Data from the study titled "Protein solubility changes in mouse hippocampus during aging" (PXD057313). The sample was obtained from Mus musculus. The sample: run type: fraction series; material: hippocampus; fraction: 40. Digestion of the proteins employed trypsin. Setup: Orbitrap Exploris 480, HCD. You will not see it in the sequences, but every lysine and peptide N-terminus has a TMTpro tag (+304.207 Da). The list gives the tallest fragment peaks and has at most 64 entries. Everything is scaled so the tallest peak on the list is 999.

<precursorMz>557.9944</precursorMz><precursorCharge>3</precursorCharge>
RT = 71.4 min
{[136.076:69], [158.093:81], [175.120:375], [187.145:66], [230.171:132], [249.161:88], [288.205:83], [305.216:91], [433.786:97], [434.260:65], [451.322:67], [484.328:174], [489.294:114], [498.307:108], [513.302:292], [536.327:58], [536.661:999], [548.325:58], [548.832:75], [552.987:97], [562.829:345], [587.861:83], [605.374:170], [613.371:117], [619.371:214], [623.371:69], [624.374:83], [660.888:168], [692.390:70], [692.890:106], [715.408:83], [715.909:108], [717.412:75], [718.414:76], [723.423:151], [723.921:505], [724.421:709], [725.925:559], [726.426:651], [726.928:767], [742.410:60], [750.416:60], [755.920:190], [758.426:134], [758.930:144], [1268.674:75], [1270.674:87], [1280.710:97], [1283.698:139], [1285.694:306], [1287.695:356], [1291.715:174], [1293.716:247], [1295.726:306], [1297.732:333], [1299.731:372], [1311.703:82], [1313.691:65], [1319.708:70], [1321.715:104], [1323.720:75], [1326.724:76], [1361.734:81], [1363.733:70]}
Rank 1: EKEELM[Oxidation]LR
Chance of being right: 85%
Runners-up: -
Modified residues: oxidation on M6
Molecular formula: C60[13C]14H128N14[15N]4O22S
Matched intensity: 25%
Cleavages seen: 7 of 7
Source protein: Ezrin (Ezr, P26040)
Organism: Mus musculus
Measured neutral mass: 1670.961 Da
Interpreted peaks: y1+ = 175.12, y2+ = 288.21, y4+ = 548.33, b1+ = 434.26, b2++ = 433.79, b3++ = 498.31, b4++ = 562.83, b5++ = 619.37, b6++ = 692.89, y1-NH3+ = 158.09, y4-CH4SO+ = 484.33, y5-CH4SO+ = 613.37, y6-CH4SO+ = 742.41, p-CH4SO+++ = 536.66, tag ion = 305.22